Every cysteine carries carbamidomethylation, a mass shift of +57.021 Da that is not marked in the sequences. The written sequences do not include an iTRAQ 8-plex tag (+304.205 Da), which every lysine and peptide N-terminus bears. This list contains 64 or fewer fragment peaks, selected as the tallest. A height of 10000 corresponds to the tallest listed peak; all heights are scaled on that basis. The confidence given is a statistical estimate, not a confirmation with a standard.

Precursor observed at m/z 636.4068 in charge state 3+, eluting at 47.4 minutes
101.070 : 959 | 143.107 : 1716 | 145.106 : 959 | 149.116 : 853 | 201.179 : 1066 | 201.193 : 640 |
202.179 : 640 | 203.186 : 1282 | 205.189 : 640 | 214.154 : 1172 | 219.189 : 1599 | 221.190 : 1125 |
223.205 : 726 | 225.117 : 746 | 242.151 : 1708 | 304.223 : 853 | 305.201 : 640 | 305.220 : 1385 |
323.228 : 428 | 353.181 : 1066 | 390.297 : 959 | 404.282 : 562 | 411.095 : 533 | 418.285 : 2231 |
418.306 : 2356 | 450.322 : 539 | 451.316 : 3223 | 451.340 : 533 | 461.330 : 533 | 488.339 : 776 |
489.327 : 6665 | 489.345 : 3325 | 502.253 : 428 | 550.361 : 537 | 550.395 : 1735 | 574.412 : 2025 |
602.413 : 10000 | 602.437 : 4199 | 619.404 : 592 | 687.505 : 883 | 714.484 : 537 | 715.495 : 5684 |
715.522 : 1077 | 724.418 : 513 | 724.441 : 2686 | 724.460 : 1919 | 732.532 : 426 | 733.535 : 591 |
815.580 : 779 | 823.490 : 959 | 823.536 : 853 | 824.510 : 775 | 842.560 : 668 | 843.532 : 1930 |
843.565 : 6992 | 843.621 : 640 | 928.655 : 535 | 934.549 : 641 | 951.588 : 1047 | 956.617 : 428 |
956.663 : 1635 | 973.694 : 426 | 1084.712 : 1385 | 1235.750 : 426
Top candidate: LALIQLQVSSVK
Estimated probability: 0.99
PTMs: only the fixed ones; Mass error: -4.8 ppm; Share of listed intensity explained: 52%; Bonds covered: 10 of 11; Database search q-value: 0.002; From protein: Omega-amidase NIT2 (NIT2, A0ABI7X7W6); Protein's organism: Felis catus; Order not fixed by the main ion series: none
Fragment annotation: 451.316 -> y1, 550.395 -> y2, 724.460 -> y4, 823.536 -> y5, 951.588 -> y6, 418.306 -> b1, 489.327 -> b2, 602.413 -> b3, 715.495 -> b4, 843.565 -> b5, 956.663 -> b6, 1084.712 -> b7, 619.404 -> y3-H2O, 934.549 -> y6-NH3, 390.297 -> a1, 461.330 -> a2, 574.412 -> a3, 928.655 -> a6, 242.151 -> internal-IQ

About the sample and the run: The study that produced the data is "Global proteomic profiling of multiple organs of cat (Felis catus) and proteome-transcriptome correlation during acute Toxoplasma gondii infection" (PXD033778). Sample: Felis catus. Experimental condition: time: 7 days post-infection. Peptides were generated by digestion with trypsin. Mass spectrometer: TripleTOF 5600.